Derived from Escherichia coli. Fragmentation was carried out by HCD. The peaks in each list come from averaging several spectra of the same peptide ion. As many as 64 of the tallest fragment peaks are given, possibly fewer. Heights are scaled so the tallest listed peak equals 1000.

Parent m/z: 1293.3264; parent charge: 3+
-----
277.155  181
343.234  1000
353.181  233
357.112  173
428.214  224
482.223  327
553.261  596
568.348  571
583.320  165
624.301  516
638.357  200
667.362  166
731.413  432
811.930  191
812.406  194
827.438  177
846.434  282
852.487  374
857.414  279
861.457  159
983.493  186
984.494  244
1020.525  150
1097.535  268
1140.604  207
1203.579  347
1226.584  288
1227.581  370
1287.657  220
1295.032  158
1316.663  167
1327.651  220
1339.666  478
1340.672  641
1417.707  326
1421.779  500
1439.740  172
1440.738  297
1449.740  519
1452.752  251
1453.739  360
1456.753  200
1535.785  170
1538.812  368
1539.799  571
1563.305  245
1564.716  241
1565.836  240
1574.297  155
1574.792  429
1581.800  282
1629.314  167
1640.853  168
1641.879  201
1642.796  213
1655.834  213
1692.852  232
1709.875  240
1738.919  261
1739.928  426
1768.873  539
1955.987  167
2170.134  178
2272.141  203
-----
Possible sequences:
1. YLFEN(+0.98)FAVRGELVTVSETLQQILENHDYPQPVK (70%)
2. YLFENFAVRGELVTVSETLQQILEN(+0.98)HDYPQPVK (15%)
3. YLFENFAVRGELVTVSETLQQ(+0.98)ILENHDYPQPVK (10%)
Ions assigned for the first candidate: 277.155 [b2]; 343.234 [y3]; 553.261 [b4]; 568.348 [y5]; 731.413 [y6]; 811.930 [b14-H2O(2+)]; 812.406 [b14-NH3(2+)]; 846.434 [y7]; 861.457 [b15-H2O(2+)]; 983.493 [y8]; 1020.525 [b18-NH3(2+)]; 1097.535 [y9]; 1140.604 [b20-H2O(2+)]; 1226.584 [y10]; 1227.581 [y10 13C]; 1287.657 [parent-NH3(3+)]; 1327.651 [b11]; 1339.666 [y11]; 1340.672 [y23(2+)]; 1439.740 [b25-NH3(2+)]; 1440.738 [b12]; 1452.752 [y12]; 1453.739 [y12 13C]; 1539.799 [b13]; 1574.297 [b27(2+)]; 1574.792 [b27(2+) 13C]; 1640.853 [b14]; 1641.879 [b14 13C]; 1655.834 [b28(2+)]; 1739.928 [b15]; 1955.987 [b17]; 2170.134 [b19]